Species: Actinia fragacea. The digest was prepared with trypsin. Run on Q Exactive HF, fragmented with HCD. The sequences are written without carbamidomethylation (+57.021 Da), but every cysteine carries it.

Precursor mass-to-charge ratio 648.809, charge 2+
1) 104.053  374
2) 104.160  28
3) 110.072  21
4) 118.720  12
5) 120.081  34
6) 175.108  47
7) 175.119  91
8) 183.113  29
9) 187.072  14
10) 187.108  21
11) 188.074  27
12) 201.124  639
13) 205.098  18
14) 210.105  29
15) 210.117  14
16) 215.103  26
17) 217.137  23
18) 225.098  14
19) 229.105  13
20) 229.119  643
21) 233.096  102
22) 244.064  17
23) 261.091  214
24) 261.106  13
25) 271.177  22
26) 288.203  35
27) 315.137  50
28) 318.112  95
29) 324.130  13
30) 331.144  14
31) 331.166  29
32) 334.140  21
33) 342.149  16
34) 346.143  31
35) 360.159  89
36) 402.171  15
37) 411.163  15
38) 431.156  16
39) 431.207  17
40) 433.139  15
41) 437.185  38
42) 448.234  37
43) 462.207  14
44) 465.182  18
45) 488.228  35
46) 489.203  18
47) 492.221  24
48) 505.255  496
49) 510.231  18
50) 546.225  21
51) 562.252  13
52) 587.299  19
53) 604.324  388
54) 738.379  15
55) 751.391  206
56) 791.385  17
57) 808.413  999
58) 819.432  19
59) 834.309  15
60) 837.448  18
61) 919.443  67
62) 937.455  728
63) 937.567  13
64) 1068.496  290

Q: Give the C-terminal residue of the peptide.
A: R, arginine.

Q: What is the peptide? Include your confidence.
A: DLMEGFVGCIR
Match confidence: 0.99

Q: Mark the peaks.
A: 808.413 y7 | 937.455 y8 | 229.119 b2 | 201.124 a2 | 505.255 y4 | 604.324 y5 | 104.053 imm. M | 1068.496 y9 | 261.091 int(ME) | 751.391 y6 | 233.096 int(ME-CO) | 318.112 int(MEG) | 175.119 y1 | 360.159 b3 | 919.443 y8-H2O | 448.234 y3 | 488.228 y4-NH3 | 288.203 y2 | 120.081 imm. F | 271.177 y2-NH3 | 334.140 int(EGF) | 546.225 b5 | 587.299 y5-NH3 | 465.182 int(MEGF) | 489.203 b4 | 205.098 int(GF) | 431.207 y3-NH3 | 791.385 y7-NH3 | 342.149 b3-H2O | 187.072 int(EG) | 331.144 int(GCI)

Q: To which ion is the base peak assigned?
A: Peak at m/z 808.413, assigned y7: the last 7 residues (GFVGCIR), charge 1+.

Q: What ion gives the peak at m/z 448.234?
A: The signal at m/z 448.234 is annotated y3: the last 3 residues (CIR), charge 1+.